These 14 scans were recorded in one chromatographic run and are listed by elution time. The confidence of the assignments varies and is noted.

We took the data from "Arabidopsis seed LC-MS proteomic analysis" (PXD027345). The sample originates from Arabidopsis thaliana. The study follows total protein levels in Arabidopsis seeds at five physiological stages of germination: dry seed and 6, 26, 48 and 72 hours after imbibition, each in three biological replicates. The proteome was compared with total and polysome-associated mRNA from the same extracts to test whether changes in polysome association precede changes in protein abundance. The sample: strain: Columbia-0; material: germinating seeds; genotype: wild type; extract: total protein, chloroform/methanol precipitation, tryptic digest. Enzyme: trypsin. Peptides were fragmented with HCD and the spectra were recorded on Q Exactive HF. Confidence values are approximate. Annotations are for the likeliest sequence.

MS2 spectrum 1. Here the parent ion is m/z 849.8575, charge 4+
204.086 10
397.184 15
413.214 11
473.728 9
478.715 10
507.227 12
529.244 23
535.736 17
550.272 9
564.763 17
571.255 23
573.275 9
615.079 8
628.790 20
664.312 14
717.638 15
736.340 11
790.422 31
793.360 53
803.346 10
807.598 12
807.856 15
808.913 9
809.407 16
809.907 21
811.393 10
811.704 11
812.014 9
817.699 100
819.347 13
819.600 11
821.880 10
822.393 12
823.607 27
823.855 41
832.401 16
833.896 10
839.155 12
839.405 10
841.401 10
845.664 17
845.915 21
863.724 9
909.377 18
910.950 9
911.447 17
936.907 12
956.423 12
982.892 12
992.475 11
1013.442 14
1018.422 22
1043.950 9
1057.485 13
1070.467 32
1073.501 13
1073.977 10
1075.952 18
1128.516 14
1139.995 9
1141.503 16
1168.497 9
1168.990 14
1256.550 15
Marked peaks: no ion series assigned
ID: unknown
Observed mass: 3395.401 Da

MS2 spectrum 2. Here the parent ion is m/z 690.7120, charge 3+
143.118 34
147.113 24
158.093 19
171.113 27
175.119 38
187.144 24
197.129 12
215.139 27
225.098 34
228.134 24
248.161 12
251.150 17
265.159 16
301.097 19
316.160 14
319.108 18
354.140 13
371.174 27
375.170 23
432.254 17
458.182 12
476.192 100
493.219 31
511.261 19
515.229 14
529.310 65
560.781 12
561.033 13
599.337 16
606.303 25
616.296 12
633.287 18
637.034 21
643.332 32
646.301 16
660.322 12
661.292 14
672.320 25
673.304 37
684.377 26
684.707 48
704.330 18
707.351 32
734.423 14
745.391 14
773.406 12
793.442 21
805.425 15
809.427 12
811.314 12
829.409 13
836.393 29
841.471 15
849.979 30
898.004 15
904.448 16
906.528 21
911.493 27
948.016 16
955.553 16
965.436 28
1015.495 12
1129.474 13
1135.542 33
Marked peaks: 147.113 = y1+ +K, 248.161 = y2+ +T, 560.781 = y10++, 793.442 = y14++, 849.979 = y15++ +L, 906.528 = y16++ +I, 637.034 = y17+++ +P, 371.174 = b3+ +C(cam)PI, 911.493 = b16++, 841.471 = y15-NH3++, 898.004 = y16-NH3++, 684.377 = p-H2O+++, 684.707 = p-NH3+++
ID: C(cam)PILIVRPPRETSTSNTK picked at isotope +1
Confidence: 0.75
Close rivals: none close
Observed mass: 2069.114 Da (M+1 peak)

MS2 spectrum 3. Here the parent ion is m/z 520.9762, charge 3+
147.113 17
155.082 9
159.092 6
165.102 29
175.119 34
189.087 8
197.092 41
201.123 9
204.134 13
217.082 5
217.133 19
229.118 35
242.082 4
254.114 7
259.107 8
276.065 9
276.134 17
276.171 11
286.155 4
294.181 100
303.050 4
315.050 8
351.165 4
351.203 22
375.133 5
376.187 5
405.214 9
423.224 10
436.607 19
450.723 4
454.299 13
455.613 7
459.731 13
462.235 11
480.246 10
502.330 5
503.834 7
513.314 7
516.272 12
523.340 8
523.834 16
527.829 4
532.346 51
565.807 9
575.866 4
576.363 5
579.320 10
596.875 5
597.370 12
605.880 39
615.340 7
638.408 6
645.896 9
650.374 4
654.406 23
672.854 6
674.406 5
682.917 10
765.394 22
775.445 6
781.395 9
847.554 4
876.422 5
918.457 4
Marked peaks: 175.119 = y1+ +R, 638.408 = y5+, 454.299 = y7++ +IR, 503.834 = y8++ +V, 532.346 = y9++ +G, 605.880 = y10++ +F, 654.406 = y11++ +P, 436.607 = y11+++, 682.917 = y12++ +G, 455.613 = y12+++, 197.092 = b2+ +VN(-nh3), 254.114 = b3+ +G, 351.165 = b4+ +P, 523.834 = y9-NH3++, 597.370 = y10-NH3++, 645.896 = y11-NH3++, 674.406 = y12-NH3++
ID: VN(-nh3)GPFGVIRPPLRR
Confidence: 0.75
Close rivals: none close
Observed mass: 1559.907 Da

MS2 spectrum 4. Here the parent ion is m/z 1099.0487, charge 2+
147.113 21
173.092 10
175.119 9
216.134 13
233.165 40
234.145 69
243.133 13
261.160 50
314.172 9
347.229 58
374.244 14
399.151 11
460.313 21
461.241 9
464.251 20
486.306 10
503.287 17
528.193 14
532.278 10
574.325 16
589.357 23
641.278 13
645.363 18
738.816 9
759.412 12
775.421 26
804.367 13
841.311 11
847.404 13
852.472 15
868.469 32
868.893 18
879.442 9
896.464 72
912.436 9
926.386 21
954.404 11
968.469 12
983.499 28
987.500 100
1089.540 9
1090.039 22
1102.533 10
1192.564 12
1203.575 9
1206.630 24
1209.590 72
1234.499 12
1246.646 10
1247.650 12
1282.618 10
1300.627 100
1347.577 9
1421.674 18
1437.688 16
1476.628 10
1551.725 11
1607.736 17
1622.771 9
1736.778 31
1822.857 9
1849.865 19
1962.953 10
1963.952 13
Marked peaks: 147.113 = y1+ +K, 234.145 = y2+ +S, 347.229 = y3+ +L, 460.313 = y4+ +I, 589.357 = y5+ +E, 775.421 = y7+ +AD, 987.500 = y9+ +PD, 1102.533 = y10+ +D, 1203.575 = y11+ +T, 1300.627 = y12+ +P, 1437.688 = y13+ +H, 1551.725 = y14+ +N, 1622.771 = y15+ +A, 847.404 = y16++ +A, 1822.857 = y17+ +E, 968.469 = y18++ +I, 261.160 = b2+ +FI, 374.244 = b3+ +I, 503.287 = b4+ +E, 574.325 = b5+ +A, 645.363 = b6+ +A, 759.412 = b7+ +N, 896.464 = b8+ +H, 1209.590 = b11+ +PTD, 1421.674 = b13+ +PD, 1607.736 = b15+ +AD, 804.367 = b15++, 1736.778 = b16+ +E, 868.893 = b16++, 1849.865 = b17+ +I, 1962.953 = b18+ +L, 216.134 = y2-H2O+, 1282.618 = y12-H2O+, 879.442 = b8-NH3+, 1192.564 = b11-NH3+, 233.165 = a2+, 868.469 = a8+, 1089.540 = p-H2O++, 1090.039 = p-NH3++, 243.133 = int IE, 314.172 = int IEA, 399.151 = int DPDA, 528.193 = int PDADE, 641.278 = int PDADEI, 1963.952 = b18+ M+1
ID: FIIEAANHPTDPDADEILSK picked at isotope +1
Confidence: 0.99
Close rivals: none close
Mods: none
Matched intensity: 82%
Cleavages seen: 16 of 19
Source protein: Glutamate dehydrogenase 1 (GDH1, Q43314)
Species: Arabidopsis thaliana
Observed mass: 2196.083 Da (M+1 peak)
Stretches of unproven order: F1-I2, P12-D13, A14-D15

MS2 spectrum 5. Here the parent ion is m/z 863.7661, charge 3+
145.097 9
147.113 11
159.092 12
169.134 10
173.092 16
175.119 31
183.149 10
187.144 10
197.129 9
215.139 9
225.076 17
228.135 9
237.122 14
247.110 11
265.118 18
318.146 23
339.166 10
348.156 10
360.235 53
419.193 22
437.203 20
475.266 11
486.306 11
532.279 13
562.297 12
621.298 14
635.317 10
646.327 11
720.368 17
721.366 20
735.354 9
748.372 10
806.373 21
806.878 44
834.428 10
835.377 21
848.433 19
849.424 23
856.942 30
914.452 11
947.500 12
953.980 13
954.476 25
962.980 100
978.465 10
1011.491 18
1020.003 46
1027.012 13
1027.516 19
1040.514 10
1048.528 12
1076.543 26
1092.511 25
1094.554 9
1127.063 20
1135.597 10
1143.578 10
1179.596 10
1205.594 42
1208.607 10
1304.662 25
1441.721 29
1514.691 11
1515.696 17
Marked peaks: 175.119 = y1+ +R, 360.235 = y3+ +GK, 475.266 = y4+ +N(deam), 562.297 = y5+ +S, 748.372 = y6+ +W, 849.424 = y7+ +T, 978.465 = y8+ +E, 1092.511 = y9+ +N, 1205.594 = y10+ +L, 1304.662 = y11+ +V, 1441.721 = y12+ +H, 721.366 = y12++, 856.942 = y15++ +GTI, 914.452 = y16++ +D, 962.980 = y17++ +P, 1020.003 = y18++ +N, 1076.543 = y19++ +L, 1127.063 = y20++ +T, 1208.607 = y21++ +Y, 173.092 = b2+ +AT, 437.203 = b4+ +YT, 848.433 = y15-NH3++, 953.980 = y17-H2O++, 954.476 = y17-NH3++, 1011.491 = y18-NH3++, 318.146 = b3-H2O+, 419.193 = b4-H2O+, 532.279 = b5-H2O+, 646.327 = b6-H2O+, 145.097 = a2+, 187.144 = int TL-CO, 197.129 = int TL-H2O, 215.139 = int TL, 228.135 = int LN, 237.122 = int TY-CO, 247.110 = int TY-H2O, 265.118 = int TY, 621.298 = int PDGTIH, 159.092 = imm. W
ID: ATYTLNPDGTIHVLNETWSN(deam)GKR picked at isotope +1
Confidence: 0.90
Close rivals: none close
Mods: deamidation on N20
Matched intensity: 71%
Cleavages seen: 18 of 22
Observed mass: 2588.276 Da (M+1 peak)
Stretches of unproven order: A1-T2, G9-I11, G21-K22

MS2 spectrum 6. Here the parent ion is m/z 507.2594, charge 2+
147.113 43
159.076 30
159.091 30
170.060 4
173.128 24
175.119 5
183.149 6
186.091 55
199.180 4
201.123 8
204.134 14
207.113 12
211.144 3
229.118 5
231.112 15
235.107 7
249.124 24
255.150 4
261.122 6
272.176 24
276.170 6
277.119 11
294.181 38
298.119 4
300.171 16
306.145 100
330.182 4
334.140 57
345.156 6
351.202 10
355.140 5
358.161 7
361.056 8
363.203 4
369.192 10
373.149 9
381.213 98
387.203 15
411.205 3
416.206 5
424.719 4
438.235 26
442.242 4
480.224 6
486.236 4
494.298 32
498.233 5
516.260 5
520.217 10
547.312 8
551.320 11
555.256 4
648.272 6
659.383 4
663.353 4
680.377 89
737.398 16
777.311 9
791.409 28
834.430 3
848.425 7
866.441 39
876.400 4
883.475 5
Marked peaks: 147.113 = y1+ +K, 294.181 = y2+ +F, 381.213 = y3+ +S, 494.298 = y4+ +I, 680.377 = y5+ +W, 866.441 = y6+ +E(cam), 334.140 = b2+ +FE(cam), 520.217 = b3+ +W, 276.170 = y2-H2O+, 363.203 = y3-H2O+, 663.353 = y5-NH3+, 848.425 = y6-H2O+, 424.719 = y6-H2O++, 306.145 = a2+, 173.128 = int IS-CO, 201.123 = int IS, 207.113 = int SF-CO, 235.107 = int SF, 272.176 = int WI-CO, 300.171 = int WI, 345.156 = int E(cam)W-CO, 355.140 = int E(cam)W-H2O, 369.192 = int WIS-H2O, 373.149 = int E(cam)W, 387.203 = int WIS, 486.236 = int E(cam)WI, 159.091 = imm. W
ID: FE(cam)WISFK
Confidence: 0.45
Close rivals: (cam)-FEWISFK (0.25)
Observed mass: 1012.504 Da

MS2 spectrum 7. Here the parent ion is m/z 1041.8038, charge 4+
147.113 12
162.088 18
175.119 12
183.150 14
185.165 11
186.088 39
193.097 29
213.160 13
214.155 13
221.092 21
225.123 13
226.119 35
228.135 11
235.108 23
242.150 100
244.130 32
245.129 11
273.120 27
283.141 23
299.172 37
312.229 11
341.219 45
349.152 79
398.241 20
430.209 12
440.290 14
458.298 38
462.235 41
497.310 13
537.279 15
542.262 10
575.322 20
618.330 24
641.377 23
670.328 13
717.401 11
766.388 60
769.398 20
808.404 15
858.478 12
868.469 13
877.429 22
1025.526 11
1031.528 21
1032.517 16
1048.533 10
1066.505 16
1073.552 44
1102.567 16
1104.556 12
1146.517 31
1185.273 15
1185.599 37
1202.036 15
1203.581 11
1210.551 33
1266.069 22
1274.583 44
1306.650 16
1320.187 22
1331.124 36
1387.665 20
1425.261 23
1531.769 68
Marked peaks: 147.113 = y1+ +K, 670.328 = y6+, 769.398 = y7+ +V, 868.469 = y8+ +V, 1031.528 = y9+ +Y, 1102.567 = y10+ +A, 1306.650 = y12+ +GF, 1531.769 = y14+ +PQ, 766.388 = y14++, 242.150 = b2+ +IQ, 341.219 = b3+ +V, 440.290 = b4+ +V, 244.130 = y2-NH3+, 1425.261 = y26-H2O++, 225.123 = b2-NH3+, 214.155 = a2+, 283.141 = int PQG, 299.172 = int GQL, 312.229 = int LVV, 398.241 = int GQLV, 430.209 = int PQGF
ID: IQVVNDN(deam)GQNVLDQQVQKGQLVVIPQGFAYVVQSHGNK picked at isotope +2
Confidence: 0.50
Close rivals: IQVVNDNGQNVLDQQVQKGQLVVIPQGFAYVVQSHGNK picked at isotope +3 (0.10); IQVVNDNGQN(deam)VLDQQVQKGQLVVIPQGFAYVVQSHGNK picked at isotope +2 (0.10); IQVVN(deam)DNGQNVLDQQVQKGQLVVIPQGFAYVVQSHGNK picked at isotope +2 (0.05)
Observed mass: 4163.186 Da (M+2 peak)

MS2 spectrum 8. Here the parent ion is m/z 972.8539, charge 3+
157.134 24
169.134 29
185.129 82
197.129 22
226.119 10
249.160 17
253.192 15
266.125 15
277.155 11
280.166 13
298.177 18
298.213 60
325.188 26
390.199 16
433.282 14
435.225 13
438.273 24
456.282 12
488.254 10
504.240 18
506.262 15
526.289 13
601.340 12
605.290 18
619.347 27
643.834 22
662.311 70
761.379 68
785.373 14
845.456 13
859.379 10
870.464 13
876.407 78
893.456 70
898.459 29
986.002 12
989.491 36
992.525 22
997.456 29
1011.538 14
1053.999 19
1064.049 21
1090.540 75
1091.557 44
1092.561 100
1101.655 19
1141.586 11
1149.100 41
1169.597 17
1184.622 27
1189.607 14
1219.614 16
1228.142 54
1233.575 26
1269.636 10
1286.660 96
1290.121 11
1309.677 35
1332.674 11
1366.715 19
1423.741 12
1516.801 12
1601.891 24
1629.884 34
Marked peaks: 390.199 = y3+ +NEK, 504.240 = y4+ +N, 605.290 = y5+ +T, 662.311 = y6+ +G, 761.379 = y7+ +V, 876.407 = y8+ +D, 989.491 = y9+ +I, 1090.540 = y10+ +T, 1189.607 = y11+ +V, 1286.660 = y12+ +P, 643.834 = y12++, 986.002 = y18++, 1064.049 = y20++ +GV, 1092.561 = y21++ +G, 1149.100 = y22++ +L, 1184.622 = y23++ +A, 1228.142 = y24++ +S, 1309.677 = y25++ +Y, 185.129 = b2+ +LA, 298.213 = b3+ +L, 619.347 = b6+ +YSA, 1516.801 = b15+, 1629.884 = b16+ +L, 859.379 = y8-NH3+, 1269.636 = y12-NH3+, 1219.614 = y24-NH3++, 601.340 = b6-H2O+, 157.134 = a2+, 1601.891 = a16+, 169.134 = int PV-CO, 197.129 = int PV, 249.160 = int LY-CO, 277.155 = int LY, 280.166 = int PVT-H2O, 298.177 = int PVT, 435.225 = int ALYS, 526.289 = int PVTID
ID: LALYSALGGVRPSAC(cam)LPVTIDVGTNNEK picked at isotope +1
Confidence: 0.99
Close rivals: none close
Mods: carbamidomethylation on C15
Matched intensity: 70%
Cleavages seen: 19 of 27
Observed mass: 2915.540 Da (M+1 peak)
Stretches of unproven order: L1-A2, G9-V10, R11-C15, N26-K28

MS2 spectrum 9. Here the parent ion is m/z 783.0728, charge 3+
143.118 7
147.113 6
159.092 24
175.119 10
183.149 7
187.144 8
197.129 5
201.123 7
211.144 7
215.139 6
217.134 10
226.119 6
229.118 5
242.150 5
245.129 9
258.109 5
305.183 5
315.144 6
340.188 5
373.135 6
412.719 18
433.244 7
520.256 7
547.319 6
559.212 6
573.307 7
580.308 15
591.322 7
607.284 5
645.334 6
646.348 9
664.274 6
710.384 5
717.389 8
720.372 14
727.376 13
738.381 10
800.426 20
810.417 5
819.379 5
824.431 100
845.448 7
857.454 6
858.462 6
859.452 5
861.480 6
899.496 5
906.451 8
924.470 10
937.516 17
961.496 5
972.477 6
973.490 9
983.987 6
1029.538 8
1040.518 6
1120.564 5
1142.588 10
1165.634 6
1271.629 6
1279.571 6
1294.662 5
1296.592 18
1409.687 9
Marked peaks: 147.113 = y1+ +K, 305.183 = y3+ +SA, 433.244 = y4+ +Q, 580.308 = y5+ +F, 727.376 = y6+ +F, 824.431 = y7+ +P, 412.719 = y7++, 937.516 = y8+ +I, 1165.634 = y10+ +DI, 1294.662 = y11+ +E, 591.322 = b5+, 738.381 = b6+ +F, 924.470 = b7+ +W, 1296.592 = b10+ +QED, 1409.687 = b11+ +I, 810.417 = b13++ +IP, 201.123 = y2-NH3+, 573.307 = b5-H2O+, 720.372 = b6-H2O+, 906.451 = b7-H2O+, 1279.571 = b10-NH3+, 710.384 = a6+, 183.149 = int IP-CO, 211.144 = int IP, 217.134 = int PF-CO, 229.118 = int DI, 245.129 = int PF, 258.109 = int QE, 315.144 = int WQ, 373.135 = int QED, 520.256 = int PFFQ, 559.212 = int WQED, 159.092 = imm. W
ID: EYKGIFWQEDIIPFFQSAK picked at isotope +1
Confidence: 0.99
Close rivals: none close
Mods: none
Matched intensity: 65%
Cleavages seen: 13 of 18
Source protein: UDP-arabinopyranose mutase 1 (RGP1, Q9SRT9)
Species: Arabidopsis thaliana
Observed mass: 2346.197 Da (M+1 peak)
Stretches of unproven order: E1-I5, S17-A18

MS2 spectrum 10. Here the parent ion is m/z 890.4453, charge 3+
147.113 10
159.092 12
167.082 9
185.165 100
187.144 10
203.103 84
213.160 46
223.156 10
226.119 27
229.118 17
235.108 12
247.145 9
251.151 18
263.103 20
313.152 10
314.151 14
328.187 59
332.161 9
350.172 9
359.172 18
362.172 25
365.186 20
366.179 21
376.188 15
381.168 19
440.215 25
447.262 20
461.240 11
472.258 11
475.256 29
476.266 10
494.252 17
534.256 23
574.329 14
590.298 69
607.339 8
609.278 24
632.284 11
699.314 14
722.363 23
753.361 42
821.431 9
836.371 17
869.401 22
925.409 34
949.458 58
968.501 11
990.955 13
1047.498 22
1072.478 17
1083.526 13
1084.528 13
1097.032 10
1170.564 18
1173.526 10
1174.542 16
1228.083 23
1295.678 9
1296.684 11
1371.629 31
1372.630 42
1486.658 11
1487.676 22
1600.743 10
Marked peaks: 147.113 = y1+ +K, 365.186 = y3+ +SM, 590.298 = y5+ +PQ, 753.361 = y6+ +Y, 925.409 = y8+ +GD, 1072.478 = y9+ +F, 1173.526 = y10+ +T, 1371.629 = y12+ +PT, 1486.658 = y13+ +D, 213.160 = b2+ +VL, 328.187 = b3+ +D, 475.256 = b4+ +F, 574.329 = b5+ +V, 1295.678 = b11+, 185.165 = a2+, 447.262 = a4+, 313.152 = int PQS, 332.161 = int TTF-H2O, 350.172 = int TTF, 362.172 = int DFV, 366.179 = int HLD, 376.188 = int LDF, 381.168 = int GWH, 494.252 = int IGWH, 159.092 = imm. W, 1296.684 = b11+ M+1, 1372.630 = y12+ M+1
ID: VLDFVIGWHLDPTTFGDYPQSMK picked at isotope +3
Confidence: 0.99
Close rivals: none close
Mods: none
Matched intensity: 51%
Cleavages seen: 13 of 22
Observed mass: 2668.314 Da (M+3 peak)
Stretches of unproven order: V1-L2, I6-L10, P12-T13, G16-D17, P19-Q20, S21-M22

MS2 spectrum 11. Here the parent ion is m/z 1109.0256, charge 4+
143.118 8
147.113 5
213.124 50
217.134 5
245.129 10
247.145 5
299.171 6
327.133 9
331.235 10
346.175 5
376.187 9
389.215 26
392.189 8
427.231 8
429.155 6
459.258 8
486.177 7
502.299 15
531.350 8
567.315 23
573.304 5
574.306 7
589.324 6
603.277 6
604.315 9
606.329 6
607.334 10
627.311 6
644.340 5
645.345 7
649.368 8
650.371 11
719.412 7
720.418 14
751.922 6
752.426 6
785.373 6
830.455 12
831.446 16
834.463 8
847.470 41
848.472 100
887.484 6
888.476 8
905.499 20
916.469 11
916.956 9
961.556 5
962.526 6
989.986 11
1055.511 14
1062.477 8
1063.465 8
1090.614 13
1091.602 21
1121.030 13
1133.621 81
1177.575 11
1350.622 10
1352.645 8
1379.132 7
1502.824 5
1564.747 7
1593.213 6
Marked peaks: 147.113 = y1+ +K, 331.235 = y3+ +LA, 531.350 = y5+ +TV, 1133.621 = y10+, 567.315 = y10++, 327.133 = b2+ +YY, 1564.747 = b12+, 989.986 = b16++, 1055.511 = b17++ +M, 1121.030 = b18++ +M, 1177.575 = b19++ +I, 1350.622 = b22++ +C(cam)GE, 1379.132 = b23++ +G, 905.499 = y8-NH3+, 603.277 = int PNDYI, 627.311 = int PDGPIF
ID: YYEYLDHLRVPDGPIFMMIC(cam)GEGPC(cam)N(deam)GIPNDYITVLAK picked at isotope +1
Confidence: 0.70
Close rivals: YYEYLDHLRVPDGPIFMMIC(cam)GEGPC(cam)NGIPNDYITVLAK picked at isotope +2 (0.20)
Observed mass: 4432.073 Da (M+1 peak)

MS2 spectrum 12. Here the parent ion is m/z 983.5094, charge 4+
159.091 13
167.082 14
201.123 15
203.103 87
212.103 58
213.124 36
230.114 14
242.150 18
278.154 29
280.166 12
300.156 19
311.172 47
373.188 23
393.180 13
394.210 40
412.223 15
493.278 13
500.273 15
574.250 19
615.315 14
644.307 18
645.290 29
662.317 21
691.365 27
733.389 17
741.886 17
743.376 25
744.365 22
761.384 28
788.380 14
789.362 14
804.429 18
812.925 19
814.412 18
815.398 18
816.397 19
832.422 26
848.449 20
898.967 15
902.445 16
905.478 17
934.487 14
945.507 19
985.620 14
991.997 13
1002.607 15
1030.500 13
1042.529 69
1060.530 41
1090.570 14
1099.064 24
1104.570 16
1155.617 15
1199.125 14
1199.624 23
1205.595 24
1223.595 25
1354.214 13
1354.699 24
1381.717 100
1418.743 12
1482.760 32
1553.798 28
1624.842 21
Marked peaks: 278.154 = y2+ +MK, 393.180 = y3+ +D, 733.389 = y6+ +NIL, 804.429 = y7+ +A, 905.478 = y8+ +T, 1042.529 = y9+ +H, 1155.617 = y10+ +I, 1381.717 = y12+ +PE, 691.365 = y12++, 1482.760 = y13+ +T, 741.886 = y13++, 1553.798 = y14+ +A, 1624.842 = y15+ +A, 812.925 = y15++, 848.449 = y16++ +A, 898.967 = y17++ +T, 934.487 = y18++ +A, 991.997 = y19++ +D, 1099.064 = y21++ +IT, 1199.125 = y23++ +TV, 1354.214 = y26++ +PNV, 230.114 = b2+ +QT, 662.317 = b6+, 761.384 = b7+ +V, 832.422 = b8+ +A, 945.507 = b9+ +L, 1060.530 = b10+ +D, 1223.595 = b11+ +Y, 394.210 = y7-NH3++, 212.103 = b2-H2O+, 311.172 = b3-H2O+, 574.250 = b5-NH3+, 644.307 = b6-H2O+, 645.290 = b6-NH3+, 743.376 = b7-H2O+, 744.365 = b7-NH3+, 814.412 = b8-H2O+, 815.398 = b8-NH3+, 1205.595 = b11-H2O+, 201.123 = int TV, 242.150 = int AVA, 300.156 = int ALD, 412.223 = int PNVT, 816.397 = b8-NH3+ M+1, 1199.624 = y23++ M+1
ID: QTVFDAVALDYPNVTVITDATAAATPEIHTANILDMK picked at isotope +1
Confidence: 0.90
Close rivals: QTVFDAVALDYPN(deam)VTVITDATAAATPEIHTANILDMK (0.10)
Mods: none
Matched intensity: 75%
Cleavages seen: 24 of 36
Observed mass: 3930.008 Da (M+1 peak)
Stretches of unproven order: Q1-T2, V3-A6, P12-V14, T15-V16, I17-T18, P26-E27, N32-L34, M36-K37

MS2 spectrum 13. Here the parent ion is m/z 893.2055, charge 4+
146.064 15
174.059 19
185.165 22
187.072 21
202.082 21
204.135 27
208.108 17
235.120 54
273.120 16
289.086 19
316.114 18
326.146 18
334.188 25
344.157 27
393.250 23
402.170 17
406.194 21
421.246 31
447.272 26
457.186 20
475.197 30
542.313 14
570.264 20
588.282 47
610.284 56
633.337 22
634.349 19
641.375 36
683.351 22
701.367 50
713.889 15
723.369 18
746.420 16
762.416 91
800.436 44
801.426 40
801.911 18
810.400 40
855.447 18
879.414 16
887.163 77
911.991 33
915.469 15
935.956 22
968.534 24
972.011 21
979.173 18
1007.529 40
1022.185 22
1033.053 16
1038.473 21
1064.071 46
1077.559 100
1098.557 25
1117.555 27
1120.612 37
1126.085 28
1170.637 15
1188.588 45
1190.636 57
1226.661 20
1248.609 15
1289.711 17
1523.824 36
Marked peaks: 204.135 = y2+ +GK, 406.194 = y4+ +SD, 610.284 = y6+ +GF, 723.369 = y7+ +L, 810.400 = y8+ +S, 1077.559 = y11+ +PAV, 1190.636 = y12+ +L, 1289.711 = y13+ +V, 713.889 = y14++ +H, 1523.824 = y15+ +P, 762.416 = y15++, 855.447 = y17++ +AD, 911.991 = y18++ +L, 968.534 = y19++ +L, 1033.053 = y20++ +E, 1126.085 = y22++ +GE, 202.082 = b3+ +SGG, 273.120 = b4+ +A, 344.157 = b5+ +A, 475.197 = b6+ +M, 588.282 = b7+ +L, 701.367 = b8+ +L, 800.436 = b9+ +V, 1117.555 = b12+ +STE, 1188.588 = b13+ +A, 326.146 = b5-H2O+, 457.186 = b6-H2O+, 683.351 = b8-H2O+, 187.072 = int EG, 235.120 = int PH, 316.114 = int EGE, 334.188 = int PHV, 447.272 = int PHVL
ID: SGGAAMLLVSTEAEGEELLADPHVLPAVSLGFSDGK picked at isotope +2
Confidence: 0.99
Close rivals: none close
Mods: none
Matched intensity: 59%
Cleavages seen: 24 of 35
Observed mass: 3568.793 Da (M+2 peak)
Stretches of unproven order: S1-G3, S10-E12, G15-E16, A20-D21, P26-V28, G31-F32, S33-D34, G35-K36

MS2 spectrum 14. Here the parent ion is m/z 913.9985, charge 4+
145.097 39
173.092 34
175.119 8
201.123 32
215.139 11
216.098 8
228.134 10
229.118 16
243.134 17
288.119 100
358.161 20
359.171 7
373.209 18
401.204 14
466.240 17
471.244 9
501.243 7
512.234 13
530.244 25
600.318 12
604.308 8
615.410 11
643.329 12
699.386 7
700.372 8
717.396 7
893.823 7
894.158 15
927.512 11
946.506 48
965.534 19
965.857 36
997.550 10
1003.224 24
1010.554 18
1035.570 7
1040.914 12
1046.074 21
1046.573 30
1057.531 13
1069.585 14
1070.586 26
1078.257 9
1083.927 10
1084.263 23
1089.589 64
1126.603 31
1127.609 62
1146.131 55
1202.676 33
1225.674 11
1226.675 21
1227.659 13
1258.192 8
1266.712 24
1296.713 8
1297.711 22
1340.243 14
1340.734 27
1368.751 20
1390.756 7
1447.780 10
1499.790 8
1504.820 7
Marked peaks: 175.119 = y1+ +R, 466.240 = y3+ +YQ, 946.506 = y15++, 1010.554 = y16++ +K, 1046.074 = y17++ +A, 1089.589 = y18++ +S, 1146.131 = y19++ +L, 1202.676 = y20++ +L, 1266.712 = y21++ +Q, 1340.243 = y22++ +F, 893.823 = y22+++, 1390.756 = y23++ +T, 927.512 = y23+++, 1447.780 = y24++ +N, 1003.224 = y25+++ +L, 1040.914 = y26+++ +I, 1083.927 = y27+++ +E, 173.092 = b2+ +TA, 288.119 = b3+ +D, 401.204 = b4+ +I, 530.244 = b5+ +E, 643.329 = b6+ +I, 1258.192 = y21-NH3++, 512.234 = b5-H2O+, 145.097 = a2+, 373.209 = a4+, 201.123 = int LS, 215.139 = int IE-CO, 216.098 = int NT, 228.134 = int LN, 229.118 = int DI, 243.134 = int IE, 358.161 = int DIE, 471.244 = int DIEI, 894.158 = y22+++ M+1, 1046.573 = y17++ M+1, 1084.263 = y27+++ M+1, 1340.734 = y22++ M+1
ID: TADIEILNTFQLLSAKPVVYLINLNERDYQR picked at isotope +3
Confidence: 0.85
Close rivals: TADIEILN(deam)TFQLLSAKPVVYLINLNERDYQR picked at isotope +2 (0.10)
Mods: none
Matched intensity: 68%
Cleavages seen: 17 of 30
Source protein: Obg-like ATPase 1 (YchF1, Q9SA73)
Species: Arabidopsis thaliana
Observed mass: 3651.965 Da (M+3 peak)
Stretches of unproven order: T1-A2, P17-D28, Y29-Q30